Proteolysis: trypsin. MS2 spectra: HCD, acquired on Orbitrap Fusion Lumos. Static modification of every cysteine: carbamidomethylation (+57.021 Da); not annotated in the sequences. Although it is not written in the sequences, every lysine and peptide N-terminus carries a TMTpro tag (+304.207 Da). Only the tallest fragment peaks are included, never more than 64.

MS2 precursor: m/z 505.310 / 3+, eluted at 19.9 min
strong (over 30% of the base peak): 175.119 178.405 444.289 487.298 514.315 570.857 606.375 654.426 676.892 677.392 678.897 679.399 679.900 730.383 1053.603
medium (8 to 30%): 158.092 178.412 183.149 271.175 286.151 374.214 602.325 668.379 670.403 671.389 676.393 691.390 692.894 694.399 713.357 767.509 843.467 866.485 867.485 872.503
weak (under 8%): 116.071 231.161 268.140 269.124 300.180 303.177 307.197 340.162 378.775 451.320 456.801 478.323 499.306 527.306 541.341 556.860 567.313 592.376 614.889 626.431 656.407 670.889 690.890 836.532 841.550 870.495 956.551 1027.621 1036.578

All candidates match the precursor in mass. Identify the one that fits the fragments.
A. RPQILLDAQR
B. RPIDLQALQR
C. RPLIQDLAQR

(C)
The b and y ion matches total 12 for A, 12 for B and 17 for C.

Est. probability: 99%
Fragment annotation: y1 175.119, y2 303.177, y3 374.214, y4 487.298, y5 602.325, y6 730.383, y7 843.467, y8 956.551, y9 1053.603, y9^2 527.306, b1^2 231.161, b5^2 456.801, b6 1027.621, b6^2 514.315, b7^2 570.857, b8^2 606.375, b9^2 670.403, y1-17 158.092, y2-17 286.151, y6-17 713.357, y9-17 1036.578, b2-17 541.341, b2-17^2 271.175, b3-17 654.426, b4-17 767.509, precursor-18^3 499.306, int. PLIQD 567.313